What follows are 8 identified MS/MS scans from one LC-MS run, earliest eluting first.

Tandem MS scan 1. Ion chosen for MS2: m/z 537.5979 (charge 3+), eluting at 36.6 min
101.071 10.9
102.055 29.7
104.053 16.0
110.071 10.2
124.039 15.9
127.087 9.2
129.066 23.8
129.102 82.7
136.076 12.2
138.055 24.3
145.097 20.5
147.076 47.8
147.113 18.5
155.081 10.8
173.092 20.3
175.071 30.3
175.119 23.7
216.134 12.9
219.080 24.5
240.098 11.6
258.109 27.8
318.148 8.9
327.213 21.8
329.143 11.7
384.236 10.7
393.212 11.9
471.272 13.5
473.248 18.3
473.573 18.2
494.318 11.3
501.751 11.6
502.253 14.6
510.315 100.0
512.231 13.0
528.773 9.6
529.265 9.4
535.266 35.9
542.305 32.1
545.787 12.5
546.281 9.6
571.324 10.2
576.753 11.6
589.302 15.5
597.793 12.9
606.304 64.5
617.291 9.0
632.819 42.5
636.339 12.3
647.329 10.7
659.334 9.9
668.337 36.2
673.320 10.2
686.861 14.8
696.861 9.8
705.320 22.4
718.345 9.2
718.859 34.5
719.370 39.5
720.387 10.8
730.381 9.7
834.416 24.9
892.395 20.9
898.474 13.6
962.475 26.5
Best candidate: SSTASSKQDIANM[+15.9949]VR
Reliability: secure, 99%
Not ruled out: n/a
Calculated monoisotopic mass: 1609.7730 Da
Mass error: -0.7 ppm
Precursor neutral mass: 1609.772 Da
Stretches of unproven order: N12-V14
Peak labels:
101.071 10.9 [immonium Q]
102.055 29.7 [n/a]
104.053 16.0 [immonium M]
110.071 10.2 [n/a]
124.039 15.9 [n/a]
127.087 9.2 [n/a]
129.066 23.8 [n/a]
129.102 82.7 [n/a]
136.076 12.2 [n/a]
138.055 24.3 [n/a]
145.097 20.5 [n/a]
147.076 47.8 [a2]
147.113 18.5 [n/a]
155.081 10.8 [n/a]
173.092 20.3 [n/a]
175.071 30.3 [b2]
175.119 23.7 [y1]
216.134 12.9 [n/a]
219.080 24.5 [n/a]
240.098 11.6 [n/a]
258.109 27.8 [b3-H2O]
318.148 8.9 [n/a]
327.213 21.8 [n/a]
329.143 11.7 [b4-H2O]
384.236 10.7 [n/a]
393.212 11.9 [n/a]
471.272 13.5 [n/a]
473.248 18.3 [n/a]
473.573 18.2 [n/a]
494.318 11.3 [n/a]
501.751 11.6 [n/a]
502.253 14.6 [n/a]
510.315 100.0 [n/a]
512.231 13.0 [n/a]
528.773 9.6 [n/a]
529.265 9.4 [n/a]
535.266 35.9 [y4]
542.305 32.1 [y5-CH4SO]
545.787 12.5 [y9++]
546.281 9.6 [n/a]
571.324 10.2 [n/a]
576.753 11.6 [n/a]
589.302 15.5 [y10++]
597.793 12.9 [n/a]
606.304 64.5 [y5]
617.291 9.0 [n/a]
632.819 42.5 [y11++]
636.339 12.3 [y12-CH4SO++]
647.329 10.7 [n/a]
659.334 9.9 [y12-H2O++]
668.337 36.2 [y12++]
673.320 10.2 [n/a]
686.861 14.8 [y13-CH4SO++]
696.861 9.8 [n/a]
705.320 22.4 [n/a]
718.345 9.2 [n/a]
718.859 34.5 [y13++]
719.370 39.5 [n/a]
720.387 10.8 [n/a]
730.381 9.7 [n/a]
834.416 24.9 [y7]
892.395 20.9 [b9]
898.474 13.6 [y8-CH4SO]
962.475 26.5 [y8]

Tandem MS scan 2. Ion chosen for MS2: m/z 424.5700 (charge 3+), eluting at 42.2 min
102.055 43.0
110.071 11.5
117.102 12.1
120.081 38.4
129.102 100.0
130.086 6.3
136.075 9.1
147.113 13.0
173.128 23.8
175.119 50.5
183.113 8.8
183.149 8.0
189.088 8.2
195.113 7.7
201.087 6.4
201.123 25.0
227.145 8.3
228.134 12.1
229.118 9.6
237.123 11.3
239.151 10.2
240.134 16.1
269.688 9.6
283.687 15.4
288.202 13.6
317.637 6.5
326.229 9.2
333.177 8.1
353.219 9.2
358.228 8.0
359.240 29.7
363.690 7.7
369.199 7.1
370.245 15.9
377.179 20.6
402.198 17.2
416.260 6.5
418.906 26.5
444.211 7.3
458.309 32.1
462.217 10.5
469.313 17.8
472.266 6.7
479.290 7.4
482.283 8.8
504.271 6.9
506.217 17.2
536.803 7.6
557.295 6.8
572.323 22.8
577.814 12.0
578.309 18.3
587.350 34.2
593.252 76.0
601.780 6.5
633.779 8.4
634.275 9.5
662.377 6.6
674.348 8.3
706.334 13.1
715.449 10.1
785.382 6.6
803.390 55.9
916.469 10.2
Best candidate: VQKLPLSESDR
Reliability: secure, 99%
Not ruled out: n/a
Calculated monoisotopic mass: 1270.6881 Da
Mass error: +0.0 ppm
Precursor neutral mass: 1270.688 Da
Stretches of unproven order: V1-Q2, S9-D10
Peak labels:
102.055 43.0 [immonium E]
110.071 11.5 [n/a]
117.102 12.1 [n/a]
120.081 38.4 [n/a]
129.102 100.0 [n/a]
130.086 6.3 [n/a]
136.075 9.1 [n/a]
147.113 13.0 [n/a]
173.128 23.8 [n/a]
175.119 50.5 [y1]
183.113 8.8 [n/a]
183.149 8.0 [n/a]
189.088 8.2 [n/a]
195.113 7.7 [n/a]
201.087 6.4 [n/a]
201.123 25.0 [n/a]
227.145 8.3 [n/a]
228.134 12.1 [b2]
229.118 9.6 [n/a]
237.123 11.3 [n/a]
239.151 10.2 [n/a]
240.134 16.1 [n/a]
269.688 9.6 [n/a]
283.687 15.4 [b5++]
288.202 13.6 [n/a]
317.637 6.5 [n/a]
326.229 9.2 [n/a]
333.177 8.1 [n/a]
353.219 9.2 [n/a]
358.228 8.0 [n/a]
359.240 29.7 [n/a]
363.690 7.7 [n/a]
369.199 7.1 [n/a]
370.245 15.9 [int QKL]
377.179 20.6 [y3]
402.198 17.2 [y7++]
416.260 6.5 [n/a]
418.906 26.5 [n/a]
444.211 7.3 [n/a]
458.309 32.1 [n/a]
462.217 10.5 [n/a]
469.313 17.8 [b4]
472.266 6.7 [n/a]
479.290 7.4 [n/a]
482.283 8.8 [n/a]
504.271 6.9 [n/a]
506.217 17.2 [y4]
536.803 7.6 [n/a]
557.295 6.8 [n/a]
572.323 22.8 [n/a]
577.814 12.0 [y10-H2O++]
578.309 18.3 [y10-NH3++]
587.350 34.2 [n/a]
593.252 76.0 [y5]
601.780 6.5 [n/a]
633.779 8.4 [n/a]
634.275 9.5 [n/a]
662.377 6.6 [n/a]
674.348 8.3 [n/a]
706.334 13.1 [y6]
715.449 10.1 [n/a]
785.382 6.6 [y7-H2O]
803.390 55.9 [y7]
916.469 10.2 [y8]
Probable co-eluting peptide: KADLEKEVALR (3+), giving y2 288.202, y3 359.240, y4 458.309, b5 557.295, y5 587.350, y6 715.449

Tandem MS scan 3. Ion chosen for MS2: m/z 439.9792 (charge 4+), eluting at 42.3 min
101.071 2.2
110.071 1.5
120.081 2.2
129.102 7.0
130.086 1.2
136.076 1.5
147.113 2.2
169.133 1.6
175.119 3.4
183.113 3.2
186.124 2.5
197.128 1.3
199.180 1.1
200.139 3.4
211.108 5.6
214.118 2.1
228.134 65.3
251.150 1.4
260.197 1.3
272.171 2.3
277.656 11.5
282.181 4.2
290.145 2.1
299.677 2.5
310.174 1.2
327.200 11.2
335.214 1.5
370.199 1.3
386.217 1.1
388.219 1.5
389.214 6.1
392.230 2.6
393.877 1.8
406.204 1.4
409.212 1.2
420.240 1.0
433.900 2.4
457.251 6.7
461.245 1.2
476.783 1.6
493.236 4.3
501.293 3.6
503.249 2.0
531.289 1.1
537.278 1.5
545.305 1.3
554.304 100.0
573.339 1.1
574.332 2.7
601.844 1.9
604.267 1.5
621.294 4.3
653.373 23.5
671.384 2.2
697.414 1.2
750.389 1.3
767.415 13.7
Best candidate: NGAEREDKAAAAALVDR
Reliability: probable, 90%
Not ruled out: n/a
Calculated monoisotopic mass: 1755.8864 Da
Mass error: +0.8 ppm
Precursor neutral mass: 1755.888 Da
Stretches of unproven order: N1-A12, A13-L14
Peak labels:
101.071 2.2 [n/a]
110.071 1.5 [n/a]
120.081 2.2 [n/a]
129.102 7.0 [n/a]
130.086 1.2 [n/a]
136.076 1.5 [n/a]
147.113 2.2 [n/a]
169.133 1.6 [n/a]
175.119 3.4 [y1]
183.113 3.2 [n/a]
186.124 2.5 [n/a]
197.128 1.3 [n/a]
199.180 1.1 [n/a]
200.139 3.4 [n/a]
211.108 5.6 [n/a]
214.118 2.1 [n/a]
228.134 65.3 [n/a]
251.150 1.4 [n/a]
260.197 1.3 [n/a]
272.171 2.3 [n/a]
277.656 11.5 [n/a]
282.181 4.2 [n/a]
290.145 2.1 [y2]
299.677 2.5 [n/a]
310.174 1.2 [n/a]
327.200 11.2 [n/a]
335.214 1.5 [n/a]
370.199 1.3 [n/a]
386.217 1.1 [n/a]
388.219 1.5 [n/a]
389.214 6.1 [y3]
392.230 2.6 [n/a]
393.877 1.8 [n/a]
406.204 1.4 [n/a]
409.212 1.2 [n/a]
420.240 1.0 [y9-H2O++]
433.900 2.4 [n/a]
457.251 6.7 [n/a]
461.245 1.2 [n/a]
476.783 1.6 [n/a]
493.236 4.3 [n/a]
501.293 3.6 [n/a]
503.249 2.0 [n/a]
531.289 1.1 [n/a]
537.278 1.5 [n/a]
545.305 1.3 [n/a]
554.304 100.0 [n/a]
573.339 1.1 [y5]
574.332 2.7 [n/a]
601.844 1.9 [n/a]
604.267 1.5 [n/a]
621.294 4.3 [n/a]
653.373 23.5 [n/a]
671.384 2.2 [n/a]
697.414 1.2 [n/a]
750.389 1.3 [n/a]
767.415 13.7 [n/a]
Probable co-eluting peptide: INVPANPR (2+), giving b2 228.134, y2 272.171, b3 327.200, y3 386.217, y4 457.251, y5 554.304, y6 653.373, y7 767.415

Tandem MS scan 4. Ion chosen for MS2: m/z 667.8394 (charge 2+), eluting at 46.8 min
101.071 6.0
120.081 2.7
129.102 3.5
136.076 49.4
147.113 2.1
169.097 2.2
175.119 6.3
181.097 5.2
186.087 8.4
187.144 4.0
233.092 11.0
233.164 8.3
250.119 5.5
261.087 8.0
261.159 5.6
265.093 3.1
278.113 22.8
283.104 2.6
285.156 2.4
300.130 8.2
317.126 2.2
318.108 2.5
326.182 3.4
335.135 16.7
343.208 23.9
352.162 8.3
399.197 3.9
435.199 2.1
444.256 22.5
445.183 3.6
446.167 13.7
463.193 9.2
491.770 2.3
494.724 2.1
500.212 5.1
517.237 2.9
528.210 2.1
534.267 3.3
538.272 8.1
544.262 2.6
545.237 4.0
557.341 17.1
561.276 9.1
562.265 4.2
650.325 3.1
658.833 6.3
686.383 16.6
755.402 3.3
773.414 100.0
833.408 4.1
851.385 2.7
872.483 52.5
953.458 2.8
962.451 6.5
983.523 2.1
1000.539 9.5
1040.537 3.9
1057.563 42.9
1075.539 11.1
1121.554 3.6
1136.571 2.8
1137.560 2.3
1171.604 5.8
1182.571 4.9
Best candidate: YNGQVSEITPAR
Reliability: secure, 99%
Not ruled out: n/a
Calculated monoisotopic mass: 1333.6626 Da
Mass error: +1.2 ppm
Precursor neutral mass: 1333.664 Da
Stretches of unproven order: P10-A11
Peak labels:
101.071 6.0 [immonium Q]
120.081 2.7 [n/a]
129.102 3.5 [n/a]
136.076 49.4 [immonium Y]
147.113 2.1 [n/a]
169.097 2.2 [int PA]
175.119 6.3 [y1]
181.097 5.2 [n/a]
186.087 8.4 [int GQ]
187.144 4.0 [n/a]
233.092 11.0 [n/a]
233.164 8.3 [n/a]
250.119 5.5 [a2]
261.087 8.0 [b2-NH3]
261.159 5.6 [n/a]
265.093 3.1 [n/a]
278.113 22.8 [b2]
283.104 2.6 [n/a]
285.156 2.4 [int GQV]
300.130 8.2 [int NGQ]
317.126 2.2 [b3-H2O]
318.108 2.5 [b3-NH3]
326.182 3.4 [y3-NH3]
335.135 16.7 [b3]
343.208 23.9 [y3]
352.162 8.3 [n/a]
399.197 3.9 [int NGQV]
435.199 2.1 [a4]
444.256 22.5 [y4]
445.183 3.6 [b4-H2O]
446.167 13.7 [b4-NH3]
463.193 9.2 [b4]
491.770 2.3 [y9-H2O++]
494.724 2.1 [n/a]
500.212 5.1 [n/a]
517.237 2.9 [n/a]
528.210 2.1 [n/a]
534.267 3.3 [a5]
538.272 8.1 [n/a]
544.262 2.6 [n/a]
545.237 4.0 [b5-NH3]
557.341 17.1 [y5]
561.276 9.1 [n/a]
562.265 4.2 [b5]
650.325 3.1 [n/a]
658.833 6.3 [parent-H2O++]
686.383 16.6 [y6]
755.402 3.3 [y7-H2O]
773.414 100.0 [y7]
833.408 4.1 [n/a]
851.385 2.7 [n/a]
872.483 52.5 [y8]
953.458 2.8 [n/a]
962.451 6.5 [n/a]
983.523 2.1 [y9-NH3]
1000.539 9.5 [y9]
1040.537 3.9 [y10-NH3]
1057.563 42.9 [y10]
1075.539 11.1 [n/a]
1121.554 3.6 [n/a]
1136.571 2.8 [n/a]
1137.560 2.3 [n/a]
1171.604 5.8 [y11]
1182.571 4.9 [n/a]

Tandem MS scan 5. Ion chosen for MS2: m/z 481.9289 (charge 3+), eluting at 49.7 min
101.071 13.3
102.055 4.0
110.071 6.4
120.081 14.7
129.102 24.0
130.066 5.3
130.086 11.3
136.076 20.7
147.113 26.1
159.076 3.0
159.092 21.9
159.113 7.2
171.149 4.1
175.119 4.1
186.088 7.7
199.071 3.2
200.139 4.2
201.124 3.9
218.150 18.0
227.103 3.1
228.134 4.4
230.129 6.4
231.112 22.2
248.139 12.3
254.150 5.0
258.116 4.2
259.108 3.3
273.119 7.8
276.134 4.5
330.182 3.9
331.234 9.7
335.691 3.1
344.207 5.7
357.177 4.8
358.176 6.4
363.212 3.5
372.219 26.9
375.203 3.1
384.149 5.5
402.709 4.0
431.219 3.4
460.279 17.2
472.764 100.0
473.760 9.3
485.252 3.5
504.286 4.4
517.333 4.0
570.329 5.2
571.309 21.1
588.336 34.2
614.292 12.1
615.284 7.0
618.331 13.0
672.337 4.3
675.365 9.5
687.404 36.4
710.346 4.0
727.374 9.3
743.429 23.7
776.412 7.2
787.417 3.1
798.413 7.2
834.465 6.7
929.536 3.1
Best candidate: ESGQISVPEIKEK
Reliability: probable, 90%
Not ruled out: n/a
Calculated monoisotopic mass: 1442.7617 Da
Mass error: +2.2 ppm
Precursor neutral mass: 1442.765 Da
Stretches of unproven order: E1-I5, S6-V7, P8-E9, I10-E12
Peak labels:
101.071 13.3 [immonium Q]
102.055 4.0 [a1]
110.071 6.4 [n/a]
120.081 14.7 [n/a]
129.102 24.0 [y1-H2O]
130.066 5.3 [y2-NH3++]
130.086 11.3 [y1-NH3]
136.076 20.7 [n/a]
147.113 26.1 [y1]
159.076 3.0 [n/a]
159.092 21.9 [n/a]
159.113 7.2 [n/a]
171.149 4.1 [n/a]
175.119 4.1 [n/a]
186.088 7.7 [n/a]
199.071 3.2 [b2-H2O]
200.139 4.2 [n/a]
201.124 3.9 [n/a]
218.150 18.0 [n/a]
227.103 3.1 [n/a]
228.134 4.4 [n/a]
230.129 6.4 [n/a]
231.112 22.2 [n/a]
248.139 12.3 [n/a]
254.150 5.0 [n/a]
258.116 4.2 [n/a]
259.108 3.3 [n/a]
273.119 7.8 [n/a]
276.134 4.5 [n/a]
330.182 3.9 [n/a]
331.234 9.7 [n/a]
335.691 3.1 [n/a]
344.207 5.7 [n/a]
357.177 4.8 [n/a]
358.176 6.4 [n/a]
363.212 3.5 [y6-H2O++]
372.219 26.9 [y6++]
375.203 3.1 [n/a]
384.149 5.5 [b4-H2O]
402.709 4.0 [n/a]
431.219 3.4 [n/a]
460.279 17.2 [n/a]
472.764 100.0 [n/a]
473.760 9.3 [n/a]
485.252 3.5 [n/a]
504.286 4.4 [n/a]
517.333 4.0 [y4]
570.329 5.2 [n/a]
571.309 21.1 [n/a]
588.336 34.2 [n/a]
614.292 12.1 [n/a]
615.284 7.0 [n/a]
618.331 13.0 [n/a]
672.337 4.3 [n/a]
675.365 9.5 [n/a]
687.404 36.4 [n/a]
710.346 4.0 [n/a]
727.374 9.3 [n/a]
743.429 23.7 [y6]
776.412 7.2 [n/a]
787.417 3.1 [n/a]
798.413 7.2 [n/a]
834.465 6.7 [n/a]
929.536 3.1 [y8]
Probable co-eluting peptide: QFVQELAK (2+), giving y2 218.150, b2 276.134, y3 331.234, b3 375.203, y4 460.279, y5 588.336, y6 687.404

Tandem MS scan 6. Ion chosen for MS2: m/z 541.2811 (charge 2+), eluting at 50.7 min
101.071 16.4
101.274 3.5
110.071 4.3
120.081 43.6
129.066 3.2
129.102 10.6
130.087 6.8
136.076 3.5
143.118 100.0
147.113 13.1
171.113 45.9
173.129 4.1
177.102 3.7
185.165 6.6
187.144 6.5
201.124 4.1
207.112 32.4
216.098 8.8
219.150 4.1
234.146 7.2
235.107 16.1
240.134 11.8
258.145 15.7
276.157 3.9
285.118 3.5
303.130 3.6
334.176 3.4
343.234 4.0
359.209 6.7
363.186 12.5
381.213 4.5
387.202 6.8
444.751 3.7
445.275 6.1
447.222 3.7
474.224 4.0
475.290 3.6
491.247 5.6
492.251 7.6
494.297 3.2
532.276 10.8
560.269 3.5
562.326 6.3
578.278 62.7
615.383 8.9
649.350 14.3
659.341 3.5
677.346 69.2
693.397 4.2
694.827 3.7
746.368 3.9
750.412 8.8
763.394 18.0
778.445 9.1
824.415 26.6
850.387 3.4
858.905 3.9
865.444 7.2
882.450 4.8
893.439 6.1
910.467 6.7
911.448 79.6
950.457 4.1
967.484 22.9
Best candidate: GLSFVSQSEK
Reliability: secure, 99%
Not ruled out: n/a
Calculated monoisotopic mass: 1080.5451 Da
Mass error: +2.3 ppm
Precursor neutral mass: 1080.548 Da
Stretches of unproven order: G1-L2
Peak labels:
101.071 16.4 [immonium Q]
101.274 3.5 [n/a]
110.071 4.3 [n/a]
120.081 43.6 [immonium F]
129.066 3.2 [n/a]
129.102 10.6 [y1-H2O]
130.087 6.8 [y1-NH3]
136.076 3.5 [n/a]
143.118 100.0 [a2]
147.113 13.1 [y1]
171.113 45.9 [b2]
173.129 4.1 [int LS-CO]
177.102 3.7 [n/a]
185.165 6.6 [n/a]
187.144 6.5 [n/a]
201.124 4.1 [int LS]
207.112 32.4 [int SF-CO]
216.098 8.8 [int SQ]
219.150 4.1 [n/a]
234.146 7.2 [n/a]
235.107 16.1 [int SF]
240.134 11.8 [b3-H2O]
258.145 15.7 [b3]
276.157 3.9 [y2]
285.118 3.5 [int SQS-H2O]
303.130 3.6 [int SQS]
334.176 3.4 [int SFV]
343.234 4.0 [n/a]
359.209 6.7 [n/a]
363.186 12.5 [y3]
381.213 4.5 [n/a]
387.202 6.8 [b4-H2O]
444.751 3.7 [n/a]
445.275 6.1 [n/a]
447.222 3.7 [y8-H2O++]
474.224 4.0 [y4-NH3]
475.290 3.6 [n/a]
491.247 5.6 [y4]
492.251 7.6 [n/a]
494.297 3.2 [n/a]
532.276 10.8 [parent-H2O++]
560.269 3.5 [y5-H2O]
562.326 6.3 [n/a]
578.278 62.7 [y5]
615.383 8.9 [n/a]
649.350 14.3 [n/a]
659.341 3.5 [y6-H2O]
677.346 69.2 [y6]
693.397 4.2 [n/a]
694.827 3.7 [n/a]
746.368 3.9 [n/a]
750.412 8.8 [n/a]
763.394 18.0 [n/a]
778.445 9.1 [n/a]
824.415 26.6 [y7]
850.387 3.4 [n/a]
858.905 3.9 [n/a]
865.444 7.2 [n/a]
882.450 4.8 [n/a]
893.439 6.1 [y8-H2O]
910.467 6.7 [n/a]
911.448 79.6 [y8]
950.457 4.1 [n/a]
967.484 22.9 [n/a]
Probable co-eluting peptide: IGFNSSAGISK (2+), giving y2 234.146, y5 475.290, y7 649.350, y8 763.394, y9 910.467, y10 967.484

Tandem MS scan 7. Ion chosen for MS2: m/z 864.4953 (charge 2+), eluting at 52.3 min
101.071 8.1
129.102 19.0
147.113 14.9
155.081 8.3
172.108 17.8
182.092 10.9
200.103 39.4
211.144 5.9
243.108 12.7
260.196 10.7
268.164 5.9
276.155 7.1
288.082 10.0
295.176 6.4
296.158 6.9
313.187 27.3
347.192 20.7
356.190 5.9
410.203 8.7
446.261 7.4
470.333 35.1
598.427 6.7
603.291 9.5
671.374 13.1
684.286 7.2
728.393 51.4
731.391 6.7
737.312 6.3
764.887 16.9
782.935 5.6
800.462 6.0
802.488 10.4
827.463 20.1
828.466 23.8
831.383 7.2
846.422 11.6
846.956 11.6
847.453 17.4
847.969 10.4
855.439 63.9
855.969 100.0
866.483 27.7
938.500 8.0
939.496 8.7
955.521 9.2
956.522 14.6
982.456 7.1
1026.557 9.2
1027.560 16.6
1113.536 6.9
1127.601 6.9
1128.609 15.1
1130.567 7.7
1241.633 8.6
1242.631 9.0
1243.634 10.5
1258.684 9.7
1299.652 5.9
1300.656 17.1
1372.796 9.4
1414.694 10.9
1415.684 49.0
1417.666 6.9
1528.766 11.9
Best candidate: QNINGDKFNVKPILK
Reliability: secure, 99%
Not ruled out: n/a
Calculated monoisotopic mass: 1726.9730 Da
Mass error: +1.8 ppm
Precursor neutral mass: 1726.976 Da
Stretches of unproven order: N4-V10, P12-I13
Peak labels:
101.071 8.1 [a1]
129.102 19.0 [y1-H2O]
147.113 14.9 [y1]
155.081 8.3 [n/a]
172.108 17.8 [n/a]
182.092 10.9 [n/a]
200.103 39.4 [n/a]
211.144 5.9 [n/a]
243.108 12.7 [b2]
260.196 10.7 [y2]
268.164 5.9 [n/a]
276.155 7.1 [n/a]
288.082 10.0 [n/a]
295.176 6.4 [n/a]
296.158 6.9 [n/a]
313.187 27.3 [n/a]
347.192 20.7 [n/a]
356.190 5.9 [b3]
410.203 8.7 [n/a]
446.261 7.4 [n/a]
470.333 35.1 [y4]
598.427 6.7 [y5]
603.291 9.5 [n/a]
671.374 13.1 [n/a]
684.286 7.2 [n/a]
728.393 51.4 [n/a]
731.391 6.7 [n/a]
737.312 6.3 [n/a]
764.887 16.9 [n/a]
782.935 5.6 [n/a]
800.462 6.0 [y14++]
802.488 10.4 [n/a]
827.463 20.1 [n/a]
828.466 23.8 [n/a]
831.383 7.2 [n/a]
846.422 11.6 [n/a]
846.956 11.6 [n/a]
847.453 17.4 [n/a]
847.969 10.4 [n/a]
855.439 63.9 [n/a]
855.969 100.0 [n/a]
866.483 27.7 [n/a]
938.500 8.0 [n/a]
939.496 8.7 [n/a]
955.521 9.2 [n/a]
956.522 14.6 [n/a]
982.456 7.1 [n/a]
1026.557 9.2 [n/a]
1027.560 16.6 [n/a]
1113.536 6.9 [b10-NH3]
1127.601 6.9 [n/a]
1128.609 15.1 [n/a]
1130.567 7.7 [b10]
1241.633 8.6 [b11-NH3]
1242.631 9.0 [n/a]
1243.634 10.5 [n/a]
1258.684 9.7 [n/a]
1299.652 5.9 [n/a]
1300.656 17.1 [n/a]
1372.796 9.4 [y12]
1414.694 10.9 [n/a]
1415.684 49.0 [n/a]
1417.666 6.9 [n/a]
1528.766 11.9 [n/a]
Probable co-eluting peptide: QAIDGDTAQVGPQVAEK (2+), giving b2 200.103, y2 276.155, b3 313.187, y3 347.192, y4 446.261, y6 671.374, y7 728.393, y8 827.463, y9 955.521, y10 1026.557, y11 1127.601, y12 1242.631, y13 1299.652

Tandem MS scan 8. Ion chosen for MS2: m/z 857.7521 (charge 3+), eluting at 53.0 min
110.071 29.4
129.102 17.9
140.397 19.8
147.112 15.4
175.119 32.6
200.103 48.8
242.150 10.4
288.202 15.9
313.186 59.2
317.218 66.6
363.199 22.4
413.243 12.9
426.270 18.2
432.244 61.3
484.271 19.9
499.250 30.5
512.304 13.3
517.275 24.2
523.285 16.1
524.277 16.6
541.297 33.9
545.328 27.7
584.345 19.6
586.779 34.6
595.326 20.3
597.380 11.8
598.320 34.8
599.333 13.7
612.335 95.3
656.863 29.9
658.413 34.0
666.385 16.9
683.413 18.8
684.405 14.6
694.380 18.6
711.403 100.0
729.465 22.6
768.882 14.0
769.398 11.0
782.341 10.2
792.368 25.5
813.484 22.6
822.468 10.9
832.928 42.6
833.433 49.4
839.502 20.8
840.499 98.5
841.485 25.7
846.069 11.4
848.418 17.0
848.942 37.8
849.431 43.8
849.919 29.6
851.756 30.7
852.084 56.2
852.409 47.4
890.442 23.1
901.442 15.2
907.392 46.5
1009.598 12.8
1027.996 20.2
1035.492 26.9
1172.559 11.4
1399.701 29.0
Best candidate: GNRVQVILEC[+57.0215]TEHKDSGMPGTSR
Reliability: probable, 90%
Not ruled out: n/a
Calculated monoisotopic mass: 2570.2330 Da
Mass error: +0.6 ppm
Precursor neutral mass: 2570.234 Da
Stretches of unproven order: G1-E12, S16-M18, P19-G20, T21-S22
Peak labels:
110.071 29.4 [immonium H]
129.102 17.9 [n/a]
140.397 19.8 [n/a]
147.112 15.4 [n/a]
175.119 32.6 [y1]
200.103 48.8 [n/a]
242.150 10.4 [n/a]
288.202 15.9 [n/a]
313.186 59.2 [n/a]
317.218 66.6 [n/a]
363.199 22.4 [y3]
413.243 12.9 [n/a]
426.270 18.2 [n/a]
432.244 61.3 [n/a]
484.271 19.9 [n/a]
499.250 30.5 [n/a]
512.304 13.3 [n/a]
517.275 24.2 [y5]
523.285 16.1 [n/a]
524.277 16.6 [n/a]
541.297 33.9 [n/a]
545.328 27.7 [n/a]
584.345 19.6 [n/a]
586.779 34.6 [y11++]
595.326 20.3 [n/a]
597.380 11.8 [n/a]
598.320 34.8 [n/a]
599.333 13.7 [n/a]
612.335 95.3 [n/a]
656.863 29.9 [n/a]
658.413 34.0 [n/a]
666.385 16.9 [n/a]
683.413 18.8 [n/a]
684.405 14.6 [n/a]
694.380 18.6 [n/a]
711.403 100.0 [n/a]
729.465 22.6 [n/a]
768.882 14.0 [b13++]
769.398 11.0 [n/a]
782.341 10.2 [n/a]
792.368 25.5 [y8]
813.484 22.6 [n/a]
822.468 10.9 [n/a]
832.928 42.6 [b14++]
833.433 49.4 [b14++ isotope]
839.502 20.8 [n/a]
840.499 98.5 [n/a]
841.485 25.7 [n/a]
846.069 11.4 [n/a]
848.418 17.0 [n/a]
848.942 37.8 [n/a]
849.431 43.8 [n/a]
849.919 29.6 [n/a]
851.756 30.7 [parent-H2O+++]
852.084 56.2 [parent-NH3+++]
852.409 47.4 [n/a]
890.442 23.1 [b15++]
901.442 15.2 [n/a]
907.392 46.5 [y9]
1009.598 12.8 [n/a]
1027.996 20.2 [b18++]
1035.492 26.9 [y10]
1172.559 11.4 [y11]
1399.701 29.0 [b12]

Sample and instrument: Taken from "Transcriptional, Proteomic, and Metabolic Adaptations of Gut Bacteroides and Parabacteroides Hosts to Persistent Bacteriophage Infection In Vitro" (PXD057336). The study asks how gut Bacteroides and Parabacteroides hosts adapt to persistent phage infection (crAss-like and other phages), allowing phage and host to coexist. Four phage-host pairs were serially co-cultured with phage, or without phage as controls, for 5 days in FAB medium, with 4 biological replicates each. Cell pellets and culture supernatants were collected at mid-log phase on day 5 for proteomics. Digestion of the proteins employed trypsin. Setup: Orbitrap Exploris 480, HCD.